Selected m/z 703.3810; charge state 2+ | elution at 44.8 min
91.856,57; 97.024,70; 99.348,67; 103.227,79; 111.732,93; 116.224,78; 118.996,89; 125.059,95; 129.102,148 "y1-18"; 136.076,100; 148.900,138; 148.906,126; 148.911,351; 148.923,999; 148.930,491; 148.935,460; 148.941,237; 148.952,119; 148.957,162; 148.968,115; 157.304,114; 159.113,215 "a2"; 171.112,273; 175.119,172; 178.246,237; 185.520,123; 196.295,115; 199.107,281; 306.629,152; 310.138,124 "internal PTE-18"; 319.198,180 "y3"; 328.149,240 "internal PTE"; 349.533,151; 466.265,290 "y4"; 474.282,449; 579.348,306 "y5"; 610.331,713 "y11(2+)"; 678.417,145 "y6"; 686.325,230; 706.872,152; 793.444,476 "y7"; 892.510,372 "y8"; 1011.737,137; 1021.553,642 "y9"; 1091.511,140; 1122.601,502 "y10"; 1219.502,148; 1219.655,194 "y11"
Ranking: {"VSPTEVDVIFTAK": 0.99}
Precursor error: -1.8 ppm | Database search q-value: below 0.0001 | Precursor neutral mass: 1404.747 Da | Order taken from the database: V1-S2, T11-K13

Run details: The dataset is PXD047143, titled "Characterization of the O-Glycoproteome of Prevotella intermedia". Origin (species): Prevotella intermedia ATCC 25611 = DSM 20706. Sample conditions: strain: ATCC 25611. The protease here was trypsin. The measurements were made on Orbitrap Fusion Lumos.